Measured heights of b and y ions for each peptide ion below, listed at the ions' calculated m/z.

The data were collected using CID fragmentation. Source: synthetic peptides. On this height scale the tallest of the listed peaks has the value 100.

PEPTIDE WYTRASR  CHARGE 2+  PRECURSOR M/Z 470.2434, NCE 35
765.368 (100.0) b(6) / 753.400 (20.9) y(6) / 678.336 (25.6) b(5) / 607.299 (26.6) b(4) / 590.337 (50.0) y(5) / 489.289 (7.1) y(4) /
451.198 (17.4) b(3) / 383.188 (3.0) b(6)++ / 377.204 (49.9) y(6)++ / 350.150 (21.0) b(2) / 339.672 (5.1) b(5)++ / 333.188 (72.3) y(3) /
304.153 (2.9) b(4)++ / 295.672 (29.8) y(5)++ / 262.151 (38.9) y(2) / 245.148 (14.1) y(4)++ / 175.119 (65.1) y(1)

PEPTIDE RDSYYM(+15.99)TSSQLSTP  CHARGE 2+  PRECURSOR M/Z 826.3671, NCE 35
1536.663 (10.4) b(13) / 1495.626 (0.1) y(13) / 1435.616 (20.0) b(12) / 1380.599 (0.3) y(12) / 1348.584 (35.8) b(11) / 1293.567 (1.1) y(11) /
1235.500 (16.5) b(10) / 1130.503 (3.1) y(10) / 1107.441 (7.4) b(9) / 1020.409 (9.7) b(8) / 967.440 (4.1) y(9) / 933.377 (11.1) b(7) /
832.329 (6.4) b(6) / 768.835 (100.0) b(13)++ / 719.357 (6.0) y(7) / 718.312 (14.0) b(12)++ / 685.294 (16.9) b(5) / 674.796 (90.6) b(11)++ /
632.325 (1.6) y(6) / 618.253 (10.4) b(10)++ / 554.224 (1.0) b(9)++ / 545.293 (2.2) y(5) / 522.231 (5.9) b(4) / 510.708 (0.5) b(8)++ /
467.192 (0.2) b(7)++ / 417.234 (1.6) y(4) / 359.167 (0.7) b(3) / 304.150 (1.6) y(3) / 272.135 (0.7) b(2)

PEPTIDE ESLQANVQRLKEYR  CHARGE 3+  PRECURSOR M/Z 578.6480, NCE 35
1267.712 (0.1) b(11) / 1139.617 (1.2) b(10) / 1026.533 (0.5) b(9) / 992.564 (0.3) y(7) / 870.432 (0.5) b(8) / 802.947 (10.5) y(13)++ /
780.412 (2.6) b(13)++ / 759.431 (55.1) y(12)++ / 742.373 (2.9) b(7) / 708.404 (6.4) y(5) / 702.889 (100.0) y(11)++ / 698.881 (37.8) b(12)++ /
643.305 (1.2) b(6) / 638.860 (84.0) y(10)++ / 634.359 (3.3) b(11)++ / 603.341 (56.3) y(9)++ / 595.320 (13.7) y(4) / 570.312 (3.6) b(10)++ /
546.320 (21.1) y(8)++ / 529.262 (4.6) b(5) / 496.785 (14.1) y(7)++ / 467.225 (13.0) y(3) / 458.225 (3.6) b(4) / 432.756 (11.3) y(6)++ /
354.706 (1.0) y(5)++ / 338.182 (73.5) y(2) / 330.166 (1.6) b(3) / 298.164 (0.6) y(4)++ / 217.082 (2.8) b(2) / 175.119 (3.2) y(1)

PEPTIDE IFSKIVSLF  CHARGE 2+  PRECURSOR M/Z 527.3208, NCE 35
940.550 (7.7) y(8) / 888.555 (46.5) b(8) / 793.482 (100.0) y(7) / 775.471 (12.1) b(7) / 706.450 (3.9) y(6) / 688.439 (50.4) b(6) /
589.371 (4.9) b(5) / 578.355 (2.1) y(5) / 476.287 (2.7) b(4) / 470.779 (1.3) y(8)++ / 465.271 (4.7) y(4) / 444.781 (12.3) b(8)++ /
388.239 (0.7) b(7)++ / 366.202 (19.7) y(3) / 348.192 (3.2) b(3) / 344.723 (0.2) b(6)++ / 279.170 (6.4) y(2) / 261.160 (28.4) b(2) /
238.647 (0.1) b(4)++ / 166.086 (14.6) y(1)

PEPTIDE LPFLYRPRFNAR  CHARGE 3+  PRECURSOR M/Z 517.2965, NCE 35
1079.586 (0.2) y(8) / 916.522 (0.1) y(7) / 887.514 (1.4) b(7) / 790.461 (4.5) b(6) / 760.421 (2.2) y(6) / 718.899 (78.4) y(11)++ /
670.373 (100.0) y(10)++ / 652.867 (11.1) b(10)++ / 634.360 (0.9) b(5) / 596.839 (34.7) y(9)++ / 595.845 (1.4) b(9)++ / 540.297 (18.7) y(8)++ /
522.311 (1.7) b(8)++ / 507.267 (16.6) y(4) / 471.297 (5.4) b(4) / 458.765 (3.8) y(7)++ / 444.261 (0.8) b(7)++ / 395.734 (1.0) b(6)++ /
380.714 (24.0) y(6)++ / 360.199 (2.4) y(3) / 358.213 (12.7) b(3) / 332.188 (0.3) y(5)++ / 254.137 (1.0) y(4)++ / 246.156 (1.8) y(2) /
211.144 (8.1) b(2) / 175.119 (5.1) y(1)

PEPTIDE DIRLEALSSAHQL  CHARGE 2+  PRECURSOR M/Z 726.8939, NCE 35
1321.686 (0.2) b(12) / 1224.670 (0.2) y(11) / 1193.627 (16.1) b(11) / 1068.568 (2.8) y(10) / 1056.568 (27.4) b(10) / 985.531 (4.3) b(9) /
955.484 (1.3) y(9) / 898.499 (4.8) b(8) / 826.442 (4.4) y(8) / 811.467 (10.9) b(7) / 755.405 (1.9) y(7) / 698.383 (8.2) b(6) /
669.380 (85.3) y(12)++ / 661.347 (100.0) b(12)++ / 642.321 (8.9) y(6) / 627.346 (5.8) b(5) / 612.838 (7.2) y(11)++ / 597.317 (24.7) b(11)++ /
555.289 (3.7) y(5) / 498.303 (4.8) b(4) / 493.269 (0.5) b(9)++ / 478.246 (0.2) y(9)++ / 468.257 (2.1) y(4) / 406.237 (0.8) b(7)++ /
397.219 (6.9) y(3) / 385.219 (2.4) b(3) / 378.206 (0.1) y(7)++ / 260.160 (2.7) y(2) / 229.118 (0.7) b(2)